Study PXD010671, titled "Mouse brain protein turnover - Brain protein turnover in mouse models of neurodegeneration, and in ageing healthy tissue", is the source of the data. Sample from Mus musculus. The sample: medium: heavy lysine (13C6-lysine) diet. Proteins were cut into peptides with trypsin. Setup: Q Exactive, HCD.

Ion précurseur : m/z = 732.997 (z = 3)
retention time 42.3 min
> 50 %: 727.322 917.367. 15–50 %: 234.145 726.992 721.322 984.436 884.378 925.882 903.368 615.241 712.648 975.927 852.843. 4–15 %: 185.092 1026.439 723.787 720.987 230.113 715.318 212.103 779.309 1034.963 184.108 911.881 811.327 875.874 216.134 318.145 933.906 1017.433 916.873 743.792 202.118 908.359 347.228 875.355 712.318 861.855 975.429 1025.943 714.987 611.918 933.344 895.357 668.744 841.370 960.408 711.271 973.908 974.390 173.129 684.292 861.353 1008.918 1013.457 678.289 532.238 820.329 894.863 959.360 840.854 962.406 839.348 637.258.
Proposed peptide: QTTVSNSQQAYQEAFEISK with a calcium ion in place of two protons (+37.947 Da) (unlocalised)
How sure: toss-up, 40%
Neutral mass: 2195.969 Da
Fragment ions:
202.12	a2
212.10	b2-H2O
216.13	y2-H2O
230.11	b2
234.15	y2
347.23	y3
726.99	p-H2O 3+
727.32	p-NH3 3+
840.85	y14 2+
884.38	y15 2+
933.91	y16 2+
975.43	y17-H2O 2+
975.93	y17-NH3 2+
984.44	y17 2+
1026.44	y18-NH3 2+
1034.96	y18 2+